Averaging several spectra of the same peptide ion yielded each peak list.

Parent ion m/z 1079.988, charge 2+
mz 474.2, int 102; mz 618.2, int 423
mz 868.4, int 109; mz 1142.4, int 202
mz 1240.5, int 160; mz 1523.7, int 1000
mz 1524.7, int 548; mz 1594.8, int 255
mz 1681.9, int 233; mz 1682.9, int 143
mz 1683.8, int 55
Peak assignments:
* 868.4 = y(9)
* 1240.5 = y(13)
* 1523.7 = y(15)
* 1594.8 = y(16)
* 1681.9 = y(17)
* 618.2 = b(6)-H2O
* 1524.7 = y(15)+i
* 1682.9 = y(17)+i
Candidate: HGPWSAPWVGESGGAYNSGSR
Estimated confidence: fairly confident, 90%
Modified residues: none | Formula: C95H131N29O30 | Calculated mass: 2157.9617 Da | Intensity explained: 89% | Backbone bonds with an ion: 5 of 20 | Residues the ladder does not order: H1-W4, P7-W8, V9-S12, G13-R21

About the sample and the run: Taxon: Zea mays. Fragmentation type: HCD. Fragment masses are of low resolution, good to about 0.5 m/z.